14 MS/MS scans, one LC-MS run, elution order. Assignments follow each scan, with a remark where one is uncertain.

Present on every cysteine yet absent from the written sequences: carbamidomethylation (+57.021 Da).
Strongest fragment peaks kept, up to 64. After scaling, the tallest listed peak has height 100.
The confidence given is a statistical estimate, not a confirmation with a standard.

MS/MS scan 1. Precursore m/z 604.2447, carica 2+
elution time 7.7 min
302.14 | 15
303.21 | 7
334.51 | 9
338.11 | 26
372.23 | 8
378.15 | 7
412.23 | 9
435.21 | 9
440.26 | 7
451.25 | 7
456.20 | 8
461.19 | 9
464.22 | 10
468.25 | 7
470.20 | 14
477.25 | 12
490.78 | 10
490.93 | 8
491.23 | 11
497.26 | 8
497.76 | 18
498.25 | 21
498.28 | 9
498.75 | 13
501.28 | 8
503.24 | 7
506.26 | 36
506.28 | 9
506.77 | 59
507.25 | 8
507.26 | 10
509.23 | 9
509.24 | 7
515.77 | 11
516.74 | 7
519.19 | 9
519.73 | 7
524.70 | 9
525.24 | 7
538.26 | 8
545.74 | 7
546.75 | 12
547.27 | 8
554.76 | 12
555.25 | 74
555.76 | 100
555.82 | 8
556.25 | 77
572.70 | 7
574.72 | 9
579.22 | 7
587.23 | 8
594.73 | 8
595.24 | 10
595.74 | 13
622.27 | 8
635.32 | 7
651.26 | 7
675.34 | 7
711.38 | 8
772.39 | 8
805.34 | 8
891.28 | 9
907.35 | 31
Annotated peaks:
m/z 303.21: y2
m/z 338.11: b3
m/z 378.15: y6-H2O²⁺
m/z 470.20: y8-H3PO4²⁺
m/z 501.28: y4-H3PO4
m/z 519.19: y8²⁺
m/z 519.73: y9-H3PO4²⁺
m/z 555.25: p-H3PO4²⁺
m/z 555.76: p-H3PO4²⁺ 13C
m/z 595.24: p-H2O²⁺
m/z 595.74: p-NH3²⁺
m/z 675.34: y6-H3PO4
m/z 772.39: y7-H3PO4
Likeliest peptide: AVS(+79.97)PSSS(+79.97)EKR
Est. probability: 55%
Not ruled out: AVS(+79.97)PS(+79.97)SSEKR, 20%; AVS(+79.97)PSS(+79.97)SEKR, 20%
Positional isomers that this scan does not fully resolve.

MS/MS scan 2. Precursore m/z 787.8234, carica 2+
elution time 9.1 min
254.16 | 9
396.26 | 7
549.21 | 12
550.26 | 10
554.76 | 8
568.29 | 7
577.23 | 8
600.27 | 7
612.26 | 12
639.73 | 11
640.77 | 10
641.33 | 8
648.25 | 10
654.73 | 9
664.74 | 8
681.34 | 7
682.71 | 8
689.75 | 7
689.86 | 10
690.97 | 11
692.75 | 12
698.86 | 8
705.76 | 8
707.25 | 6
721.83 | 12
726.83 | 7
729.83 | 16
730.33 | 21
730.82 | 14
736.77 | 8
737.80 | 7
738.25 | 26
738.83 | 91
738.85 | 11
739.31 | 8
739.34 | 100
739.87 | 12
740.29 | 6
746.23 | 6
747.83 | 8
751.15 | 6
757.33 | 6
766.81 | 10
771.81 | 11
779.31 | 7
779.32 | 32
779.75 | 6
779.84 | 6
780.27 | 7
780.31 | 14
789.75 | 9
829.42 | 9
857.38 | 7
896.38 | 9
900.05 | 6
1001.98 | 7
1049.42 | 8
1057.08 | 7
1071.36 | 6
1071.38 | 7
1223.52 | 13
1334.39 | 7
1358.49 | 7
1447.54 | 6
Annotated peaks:
m/z 254.16: b2
m/z 612.26: y12-H3PO4²⁺
m/z 648.25: b6-H3PO4
m/z 705.76: b13-H2O²⁺
m/z 738.83: p-H3PO4²⁺
m/z 739.34: p-H3PO4²⁺ 13C
m/z 746.23: b6
m/z 779.31: p-NH3²⁺
m/z 829.42: y8
m/z 1071.36: b9
m/z 1223.52: y12-H3PO4
Likeliest peptide: RPS(+79.97)ASS(+79.97)PNNNTAAK
Est. probability: 25%
Not ruled out: RPSAS(+79.97)S(+79.97)PNNNTAAK, 25%; RPS(+79.97)AS(+79.97)SPNNNTAAK, 10%
Positional isomers that this scan does not fully resolve.

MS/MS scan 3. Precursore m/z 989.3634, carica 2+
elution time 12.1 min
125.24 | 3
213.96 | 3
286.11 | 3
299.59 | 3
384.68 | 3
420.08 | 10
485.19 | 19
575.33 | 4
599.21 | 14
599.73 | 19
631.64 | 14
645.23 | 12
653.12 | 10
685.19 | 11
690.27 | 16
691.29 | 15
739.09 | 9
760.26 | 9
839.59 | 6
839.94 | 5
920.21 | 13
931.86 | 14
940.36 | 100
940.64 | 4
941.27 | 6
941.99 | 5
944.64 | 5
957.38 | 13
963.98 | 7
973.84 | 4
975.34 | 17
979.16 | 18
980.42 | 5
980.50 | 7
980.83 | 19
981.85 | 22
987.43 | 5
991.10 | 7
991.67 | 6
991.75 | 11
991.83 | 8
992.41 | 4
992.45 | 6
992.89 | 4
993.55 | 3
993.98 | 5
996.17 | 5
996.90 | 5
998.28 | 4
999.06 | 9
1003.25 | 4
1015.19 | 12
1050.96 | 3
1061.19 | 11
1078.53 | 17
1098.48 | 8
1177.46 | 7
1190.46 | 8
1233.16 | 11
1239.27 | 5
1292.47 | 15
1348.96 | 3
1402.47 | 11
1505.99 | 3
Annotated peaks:
m/z 599.21: b6
m/z 691.29: y6
m/z 957.38: b9
m/z 1177.46: y9
m/z 1402.47: b12
Likeliest peptide: (-17.03)-QNGSNDSDRY(+79.97)SDNEEGK
Est. probability: 65%
Not ruled out: (-17.03)-QNGSNDSDRYS(+79.97)DNEEGK, 25%
Positional isomers that this scan does not fully resolve.

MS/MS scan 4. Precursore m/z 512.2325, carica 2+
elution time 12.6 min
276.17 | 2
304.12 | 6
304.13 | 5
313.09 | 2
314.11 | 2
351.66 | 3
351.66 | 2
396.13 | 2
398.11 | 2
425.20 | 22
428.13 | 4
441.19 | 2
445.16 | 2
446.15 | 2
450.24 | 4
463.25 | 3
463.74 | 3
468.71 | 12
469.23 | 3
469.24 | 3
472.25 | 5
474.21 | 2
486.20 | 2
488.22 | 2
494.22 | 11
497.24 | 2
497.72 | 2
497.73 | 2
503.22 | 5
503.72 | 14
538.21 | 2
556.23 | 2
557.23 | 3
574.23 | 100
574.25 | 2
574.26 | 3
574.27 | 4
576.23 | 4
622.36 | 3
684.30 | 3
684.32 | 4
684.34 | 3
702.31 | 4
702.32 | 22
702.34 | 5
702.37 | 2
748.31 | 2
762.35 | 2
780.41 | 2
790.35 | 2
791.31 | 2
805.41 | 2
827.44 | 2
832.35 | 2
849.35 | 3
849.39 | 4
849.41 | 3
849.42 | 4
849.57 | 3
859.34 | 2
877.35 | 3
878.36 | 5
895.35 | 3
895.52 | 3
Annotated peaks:
m/z 276.17: int. FK
m/z 304.13: b3-H2O
m/z 351.66: y5²⁺
m/z 425.20: y6²⁺
m/z 450.24: b4
m/z 463.25: p-H3PO4²⁺
m/z 468.71: y7²⁺
m/z 503.22: p-H2O²⁺
m/z 503.72: p-NH3²⁺
m/z 574.23: y4
m/z 684.32: y5-H2O
m/z 702.32: y5
m/z 849.39: y6
m/z 859.34: b7-H2O
m/z 877.35: b7
Likeliest peptide: SSFKPY(+79.97)SK
Est. probability: 99%

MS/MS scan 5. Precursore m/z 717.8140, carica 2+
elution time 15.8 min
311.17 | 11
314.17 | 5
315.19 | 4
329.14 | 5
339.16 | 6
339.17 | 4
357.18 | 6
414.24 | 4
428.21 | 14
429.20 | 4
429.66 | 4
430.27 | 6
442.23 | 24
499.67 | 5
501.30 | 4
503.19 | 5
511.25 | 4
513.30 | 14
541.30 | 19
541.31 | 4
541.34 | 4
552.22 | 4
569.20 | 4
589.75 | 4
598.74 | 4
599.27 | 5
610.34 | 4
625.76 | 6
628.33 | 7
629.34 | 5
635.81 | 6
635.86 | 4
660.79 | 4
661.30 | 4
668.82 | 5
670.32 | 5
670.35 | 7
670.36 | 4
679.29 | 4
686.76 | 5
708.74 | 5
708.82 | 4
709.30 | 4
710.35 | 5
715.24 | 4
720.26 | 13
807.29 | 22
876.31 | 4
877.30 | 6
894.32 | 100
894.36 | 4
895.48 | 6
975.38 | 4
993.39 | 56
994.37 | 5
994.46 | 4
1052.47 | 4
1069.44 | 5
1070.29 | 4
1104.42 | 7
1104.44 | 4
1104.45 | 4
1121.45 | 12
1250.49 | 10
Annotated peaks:
m/z 329.14: int. AEQ
m/z 339.16: int. EQV-H2O
m/z 357.18: int. EQV
m/z 428.21: int. AEQV
m/z 442.23: b4
m/z 513.30: a5
m/z 541.30: b5
m/z 552.22: y9-H2O²⁺
m/z 628.33: b6
m/z 668.82: p-H3PO4²⁺
m/z 709.30: p-NH3²⁺
m/z 720.26: y5
m/z 807.29: y6
m/z 876.31: y7-H2O
m/z 877.30: y7-NH3
m/z 894.32: y7
m/z 975.38: y8-H2O
m/z 993.39: y8
m/z 1104.42: y9-NH3
m/z 1121.45: y9
m/z 1250.49: y10
Likeliest peptide: LAEQVSSY(+79.97)NESK
Est. probability: 99%

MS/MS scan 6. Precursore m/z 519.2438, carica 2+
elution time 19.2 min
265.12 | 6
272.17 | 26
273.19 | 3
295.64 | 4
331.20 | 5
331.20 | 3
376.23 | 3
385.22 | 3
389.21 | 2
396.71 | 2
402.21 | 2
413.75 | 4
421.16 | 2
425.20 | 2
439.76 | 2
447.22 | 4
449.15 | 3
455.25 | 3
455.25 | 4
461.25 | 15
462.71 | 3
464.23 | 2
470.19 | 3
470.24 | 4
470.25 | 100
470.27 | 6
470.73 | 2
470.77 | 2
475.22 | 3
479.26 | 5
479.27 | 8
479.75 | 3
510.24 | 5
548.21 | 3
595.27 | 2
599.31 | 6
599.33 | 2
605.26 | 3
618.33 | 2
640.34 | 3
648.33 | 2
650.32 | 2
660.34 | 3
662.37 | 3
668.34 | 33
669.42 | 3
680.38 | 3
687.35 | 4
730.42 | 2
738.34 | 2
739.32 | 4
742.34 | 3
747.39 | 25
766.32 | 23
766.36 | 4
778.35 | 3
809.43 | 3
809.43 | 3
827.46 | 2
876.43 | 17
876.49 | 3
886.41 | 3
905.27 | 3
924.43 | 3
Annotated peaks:
m/z 272.17: y2
m/z 421.16: y3-H2O
m/z 425.20: b4-H2O
m/z 462.71: y7²⁺
m/z 470.25: p-H3PO4²⁺
m/z 510.24: p-H2O²⁺
m/z 595.27: y4
m/z 599.31: b5
m/z 668.34: b6-H3PO4
m/z 766.32: b6
m/z 778.35: y6-NH3
m/z 924.43: y7
Likeliest peptide: (+42.01)-AESLRS(+79.97)PR
Est. probability: 95%

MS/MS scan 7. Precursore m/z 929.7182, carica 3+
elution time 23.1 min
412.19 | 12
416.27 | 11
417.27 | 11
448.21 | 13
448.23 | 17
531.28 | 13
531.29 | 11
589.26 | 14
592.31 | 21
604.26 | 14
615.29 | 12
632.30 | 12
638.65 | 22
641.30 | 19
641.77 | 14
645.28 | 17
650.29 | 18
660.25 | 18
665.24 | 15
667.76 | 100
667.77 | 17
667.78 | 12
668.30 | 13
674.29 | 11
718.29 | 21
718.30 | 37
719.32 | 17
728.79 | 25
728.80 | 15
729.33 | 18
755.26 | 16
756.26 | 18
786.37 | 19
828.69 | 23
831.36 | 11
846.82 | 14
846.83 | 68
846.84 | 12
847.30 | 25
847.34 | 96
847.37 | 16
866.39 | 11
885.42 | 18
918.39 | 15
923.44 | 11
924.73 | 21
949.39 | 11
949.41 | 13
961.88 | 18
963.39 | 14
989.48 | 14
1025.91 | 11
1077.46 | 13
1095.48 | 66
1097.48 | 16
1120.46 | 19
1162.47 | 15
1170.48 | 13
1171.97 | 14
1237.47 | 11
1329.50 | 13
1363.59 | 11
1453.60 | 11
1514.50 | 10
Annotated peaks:
m/z 448.21: b5
m/z 531.29: y4
m/z 632.30: b7-H2O
m/z 650.29: b7
m/z 667.76: y11²⁺
m/z 718.29: y12²⁺
m/z 719.32: b8-H2O
m/z 846.83: y14²⁺
m/z 847.34: y14²⁺ 13C
m/z 866.39: b9
m/z 949.41: b10-H2O
m/z 1025.91: y17²⁺
m/z 1077.46: b11-H2O
m/z 1095.48: b11
m/z 1170.48: y20²⁺
m/z 1237.47: y10
m/z 1453.60: b14
Likeliest peptide: SSSSVTTSETQPCTPSSSDY(+79.97)SDLQR
Est. probability: 35%
Not ruled out: SSSSVTTSETQPCTPSSS(+79.97)DYSDLQR, 25%; SSSSVTTSETQPCTPSSSDYS(+79.97)DLQR, 15%; SSSSVTTSETQPCTPSS(+79.97)SDYSDLQR, 10%
Positional isomers that this scan does not fully resolve.

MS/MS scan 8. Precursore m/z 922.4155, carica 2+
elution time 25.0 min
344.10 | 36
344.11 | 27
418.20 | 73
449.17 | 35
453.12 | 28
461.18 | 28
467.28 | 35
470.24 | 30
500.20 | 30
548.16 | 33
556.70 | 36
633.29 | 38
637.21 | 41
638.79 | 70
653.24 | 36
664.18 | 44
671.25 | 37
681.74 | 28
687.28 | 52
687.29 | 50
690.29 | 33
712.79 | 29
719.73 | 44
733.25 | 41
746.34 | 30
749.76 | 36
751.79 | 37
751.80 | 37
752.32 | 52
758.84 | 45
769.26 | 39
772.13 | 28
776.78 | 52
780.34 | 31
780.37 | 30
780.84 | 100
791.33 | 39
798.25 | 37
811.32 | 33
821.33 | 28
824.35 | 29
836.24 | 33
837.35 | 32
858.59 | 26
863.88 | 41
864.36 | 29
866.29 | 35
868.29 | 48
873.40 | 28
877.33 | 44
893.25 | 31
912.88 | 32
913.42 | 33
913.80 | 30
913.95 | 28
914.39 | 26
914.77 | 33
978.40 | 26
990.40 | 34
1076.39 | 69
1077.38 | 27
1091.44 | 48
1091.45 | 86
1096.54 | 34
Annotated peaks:
m/z 418.20: y3
m/z 780.34: y13²⁺
m/z 837.35: y14²⁺
m/z 863.88: y15-H2O²⁺
m/z 864.36: y15-NH3²⁺
m/z 913.42: p-H2O²⁺
m/z 990.40: y7
m/z 1091.44: y8
Likeliest peptide: VANPSGNLTETY(+79.97)VQDR
Est. probability: 45%
Not ruled out: VANPSGNLTET(+79.97)YVQDR, 35%; VANPSGNLT(+79.97)ETYVQDR, 5%
Positional isomers that this scan does not fully resolve.

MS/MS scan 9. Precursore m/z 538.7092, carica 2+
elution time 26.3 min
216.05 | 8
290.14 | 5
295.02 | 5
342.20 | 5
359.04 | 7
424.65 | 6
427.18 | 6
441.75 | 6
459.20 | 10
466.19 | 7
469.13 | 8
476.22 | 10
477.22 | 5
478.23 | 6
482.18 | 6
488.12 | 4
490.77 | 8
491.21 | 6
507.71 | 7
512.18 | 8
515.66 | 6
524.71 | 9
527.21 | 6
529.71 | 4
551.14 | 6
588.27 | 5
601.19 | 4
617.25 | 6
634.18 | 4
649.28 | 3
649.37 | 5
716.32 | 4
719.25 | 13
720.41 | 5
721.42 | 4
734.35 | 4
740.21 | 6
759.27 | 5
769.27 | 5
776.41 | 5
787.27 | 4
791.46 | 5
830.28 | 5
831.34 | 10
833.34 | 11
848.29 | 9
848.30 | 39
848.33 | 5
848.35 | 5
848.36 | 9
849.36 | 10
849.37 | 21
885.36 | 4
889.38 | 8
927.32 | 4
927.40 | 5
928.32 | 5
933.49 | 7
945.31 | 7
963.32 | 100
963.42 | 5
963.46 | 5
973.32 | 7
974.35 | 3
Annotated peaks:
m/z 290.14: y2
m/z 424.65: y5²⁺
m/z 459.20: y3-NH3
m/z 476.22: y3
m/z 529.71: p-H2O²⁺
m/z 601.19: b4
m/z 719.25: y4
m/z 759.27: a5
m/z 769.27: b5-H2O
m/z 787.27: b5
m/z 830.28: y5-H2O
m/z 848.30: y5
m/z 945.31: y6-H2O
m/z 963.32: y6
Likeliest peptide: LDEY(+79.97)WDR
Est. probability: 99%

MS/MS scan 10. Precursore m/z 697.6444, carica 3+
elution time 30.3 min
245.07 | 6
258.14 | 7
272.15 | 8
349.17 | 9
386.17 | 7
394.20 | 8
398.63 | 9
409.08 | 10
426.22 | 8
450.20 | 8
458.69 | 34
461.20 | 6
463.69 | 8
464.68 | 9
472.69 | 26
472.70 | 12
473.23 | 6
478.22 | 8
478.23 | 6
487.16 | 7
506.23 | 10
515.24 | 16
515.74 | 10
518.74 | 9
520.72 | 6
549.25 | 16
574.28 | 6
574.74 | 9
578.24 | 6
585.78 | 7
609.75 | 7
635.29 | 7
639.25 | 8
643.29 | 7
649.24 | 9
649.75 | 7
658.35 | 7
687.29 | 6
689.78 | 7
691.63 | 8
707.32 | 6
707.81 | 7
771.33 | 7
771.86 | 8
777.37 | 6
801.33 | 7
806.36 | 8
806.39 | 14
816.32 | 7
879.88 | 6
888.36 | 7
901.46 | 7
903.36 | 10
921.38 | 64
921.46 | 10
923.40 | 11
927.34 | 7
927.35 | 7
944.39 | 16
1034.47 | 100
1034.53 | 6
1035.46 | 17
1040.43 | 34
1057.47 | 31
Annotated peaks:
m/z 349.17: y3
m/z 461.20: y8²⁺
m/z 463.69: b7-H2O²⁺
m/z 472.69: b7²⁺
m/z 473.23: b4
m/z 478.22: y4
m/z 487.16: int. KY(+79.97)D
m/z 520.72: b8-NH3²⁺
m/z 549.25: y5
m/z 574.28: y10²⁺
m/z 585.78: b9²⁺
m/z 643.29: b10²⁺
m/z 691.63: p-H2O³⁺
m/z 707.81: b11²⁺
m/z 801.33: y13-NH3²⁺
m/z 806.36: y7
m/z 903.36: y8-H2O
m/z 921.38: y8
m/z 927.35: b7-NH3
m/z 944.39: b7
m/z 1034.47: y9
m/z 1040.43: b8-NH3
m/z 1057.47: b8
Likeliest peptide: QDTKY(+79.97)DLILDEQAEDSK
Est. probability: 99%

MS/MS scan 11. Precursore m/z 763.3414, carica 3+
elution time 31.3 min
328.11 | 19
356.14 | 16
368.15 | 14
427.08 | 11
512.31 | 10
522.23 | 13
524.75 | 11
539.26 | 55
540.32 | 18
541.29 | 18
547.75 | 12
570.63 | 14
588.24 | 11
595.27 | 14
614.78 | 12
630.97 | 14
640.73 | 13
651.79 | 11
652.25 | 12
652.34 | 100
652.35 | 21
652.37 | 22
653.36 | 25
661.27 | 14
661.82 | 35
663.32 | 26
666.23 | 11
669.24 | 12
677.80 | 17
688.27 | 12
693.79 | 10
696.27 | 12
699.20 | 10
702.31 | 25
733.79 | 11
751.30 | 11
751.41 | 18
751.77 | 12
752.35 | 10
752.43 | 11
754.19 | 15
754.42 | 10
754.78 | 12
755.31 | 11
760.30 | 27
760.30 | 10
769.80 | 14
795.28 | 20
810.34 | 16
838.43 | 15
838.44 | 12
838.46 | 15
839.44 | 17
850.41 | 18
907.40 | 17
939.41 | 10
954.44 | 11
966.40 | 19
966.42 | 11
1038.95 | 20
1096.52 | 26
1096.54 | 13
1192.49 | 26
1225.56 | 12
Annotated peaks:
m/z 522.23: y4-NH3
m/z 539.26: y4
m/z 540.32: b5
m/z 652.34: y5
m/z 661.82: y11²⁺
m/z 751.41: y6
m/z 838.44: y7
m/z 966.40: b9
m/z 1096.52: y9
m/z 1192.49: b11
m/z 1225.56: y10
Likeliest peptide: VLQAQGS(+79.97)SDPEEESVLYSNR
Est. probability: 45%
Not ruled out: VLQAQGSS(+79.97)DPEEESVLYSNR, 45%
Positional isomers that this scan does not fully resolve.

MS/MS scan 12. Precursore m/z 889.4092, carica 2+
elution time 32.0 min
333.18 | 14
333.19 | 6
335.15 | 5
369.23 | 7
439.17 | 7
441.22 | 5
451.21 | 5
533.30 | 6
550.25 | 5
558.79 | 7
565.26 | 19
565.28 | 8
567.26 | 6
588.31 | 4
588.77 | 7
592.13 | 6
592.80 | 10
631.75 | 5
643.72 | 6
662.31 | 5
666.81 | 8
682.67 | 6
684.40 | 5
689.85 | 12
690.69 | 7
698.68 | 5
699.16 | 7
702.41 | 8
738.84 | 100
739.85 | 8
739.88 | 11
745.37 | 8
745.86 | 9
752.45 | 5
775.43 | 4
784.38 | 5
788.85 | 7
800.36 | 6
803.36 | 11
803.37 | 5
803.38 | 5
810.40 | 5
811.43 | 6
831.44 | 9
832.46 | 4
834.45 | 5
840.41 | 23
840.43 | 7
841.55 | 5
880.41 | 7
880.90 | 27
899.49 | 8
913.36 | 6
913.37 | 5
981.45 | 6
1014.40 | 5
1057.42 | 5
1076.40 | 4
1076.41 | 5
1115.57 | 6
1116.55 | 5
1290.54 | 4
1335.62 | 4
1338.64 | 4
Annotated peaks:
m/z 333.19: y3
m/z 533.30: y5
m/z 565.26: b6-H3PO4
m/z 592.80: y12-H3PO4²⁺
m/z 662.31: b7-H3PO4
m/z 689.85: y14-H3PO4²⁺
m/z 738.84: y14²⁺
m/z 775.43: y7
m/z 803.36: y15²⁺
m/z 832.46: y8
m/z 840.41: p-H3PO4²⁺
m/z 880.41: p-H2O²⁺
m/z 880.90: p-NH3²⁺
m/z 1115.57: y11
Likeliest peptide: ATEPPS(+79.97)PDAGELSLASR
Est. probability: 99%

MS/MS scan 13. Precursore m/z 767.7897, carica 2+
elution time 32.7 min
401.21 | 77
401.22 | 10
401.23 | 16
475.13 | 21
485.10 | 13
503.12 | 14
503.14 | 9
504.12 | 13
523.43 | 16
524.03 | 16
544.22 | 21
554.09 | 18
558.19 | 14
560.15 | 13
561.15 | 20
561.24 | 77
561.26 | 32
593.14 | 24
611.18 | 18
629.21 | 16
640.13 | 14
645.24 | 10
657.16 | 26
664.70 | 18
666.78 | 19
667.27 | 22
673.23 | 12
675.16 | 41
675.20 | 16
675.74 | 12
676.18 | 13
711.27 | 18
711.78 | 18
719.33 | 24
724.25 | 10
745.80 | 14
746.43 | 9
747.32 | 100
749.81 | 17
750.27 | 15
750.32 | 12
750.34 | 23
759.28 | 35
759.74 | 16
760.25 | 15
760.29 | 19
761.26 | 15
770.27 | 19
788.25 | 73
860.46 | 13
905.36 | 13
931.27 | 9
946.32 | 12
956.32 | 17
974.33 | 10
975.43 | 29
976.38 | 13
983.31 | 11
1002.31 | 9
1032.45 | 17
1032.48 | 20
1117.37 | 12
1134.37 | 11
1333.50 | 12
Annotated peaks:
m/z 401.22: y3
m/z 485.10: b4-H2O
m/z 503.12: b4
m/z 544.22: y4-NH3
m/z 560.15: b5
m/z 561.24: y4
m/z 657.16: b6-H2O
m/z 675.16: b6
m/z 747.32: y5
m/z 759.28: p-NH3²⁺
m/z 760.25: a7
m/z 788.25: b7
m/z 956.32: b8-H2O
m/z 974.33: b8
m/z 975.43: y7
m/z 1032.45: y8
m/z 1134.37: b9
Likeliest peptide: DSGY(+79.97)GDIWCPER
Est. probability: 99%

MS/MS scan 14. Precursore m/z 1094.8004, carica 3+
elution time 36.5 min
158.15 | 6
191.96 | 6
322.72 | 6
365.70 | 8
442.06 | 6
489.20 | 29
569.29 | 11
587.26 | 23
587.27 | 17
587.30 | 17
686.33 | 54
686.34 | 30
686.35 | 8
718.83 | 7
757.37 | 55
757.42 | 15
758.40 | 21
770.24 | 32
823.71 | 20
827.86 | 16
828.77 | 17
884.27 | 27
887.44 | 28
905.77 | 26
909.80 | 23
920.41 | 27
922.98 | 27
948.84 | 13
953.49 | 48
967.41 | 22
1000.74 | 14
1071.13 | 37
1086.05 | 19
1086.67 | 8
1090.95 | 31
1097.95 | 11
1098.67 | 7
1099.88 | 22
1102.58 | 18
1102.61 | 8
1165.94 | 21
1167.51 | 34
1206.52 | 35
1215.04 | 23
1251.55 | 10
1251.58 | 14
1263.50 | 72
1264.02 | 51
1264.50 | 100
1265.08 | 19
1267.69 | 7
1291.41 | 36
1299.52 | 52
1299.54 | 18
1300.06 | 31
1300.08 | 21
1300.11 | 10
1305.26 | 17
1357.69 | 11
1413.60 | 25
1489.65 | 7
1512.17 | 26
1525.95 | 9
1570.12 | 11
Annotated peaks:
m/z 587.26: b6
m/z 686.33: b7
m/z 757.37: b8
m/z 953.49: b10
m/z 1263.50: y21²⁺
Likeliest peptide: VSAEAEVAPVS(+79.97)PEVTQEVVEEHCAS(+79.97)PEDK
Est. probability: 45%
Not ruled out: VSAEAEVAPVSPEVT(+79.97)QEVVEEHCAS(+79.97)PEDK, 15%
Positional isomers that this scan does not fully resolve.

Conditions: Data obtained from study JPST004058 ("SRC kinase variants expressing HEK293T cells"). Derived from Homo sapiens. Sample conditions: strain: HEK293T; material: cell lysate; extract: TiO2 phosphopeptide enrichment. The protease used was trypsin.